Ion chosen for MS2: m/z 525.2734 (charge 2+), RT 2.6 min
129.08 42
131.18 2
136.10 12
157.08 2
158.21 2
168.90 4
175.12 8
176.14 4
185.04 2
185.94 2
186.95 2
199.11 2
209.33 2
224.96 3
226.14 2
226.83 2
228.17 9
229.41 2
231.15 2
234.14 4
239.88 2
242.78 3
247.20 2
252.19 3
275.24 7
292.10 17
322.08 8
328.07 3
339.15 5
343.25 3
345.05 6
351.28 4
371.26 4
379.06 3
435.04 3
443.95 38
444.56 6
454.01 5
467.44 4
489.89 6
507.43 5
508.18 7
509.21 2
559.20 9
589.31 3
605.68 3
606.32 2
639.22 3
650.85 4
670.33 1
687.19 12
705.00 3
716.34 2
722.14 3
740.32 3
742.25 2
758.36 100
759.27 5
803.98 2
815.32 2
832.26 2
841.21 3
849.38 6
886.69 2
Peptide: YKAQDTPAR
P(correct): 0.99
Modifications: none
Chemical formula: C45H72N14O15
Calculated monoisotopic mass: 1048.5302 Da
Backbone bonds with an ion: 5 of 8
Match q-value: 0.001
Assigned peaks: y1 +R 175.12, y3 +PA 343.25, y5 +DT 559.20, y6 +Q 687.19, y7 +A 758.36, b2 +YK 292.10, y1-H2O 157.08, y2-H2O 228.17, y7-H2O 740.32, b3-H2O 345.05, b5-NH3 589.31, y4 or y8^2 443.95, y7 iso1 759.27

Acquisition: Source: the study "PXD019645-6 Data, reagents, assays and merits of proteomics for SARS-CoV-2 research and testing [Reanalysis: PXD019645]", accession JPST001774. Digested with trypsin. Mass spectrometer: Orbitrap Fusion Lumos. Fragment masses are of low resolution, good to about 0.5 m/z.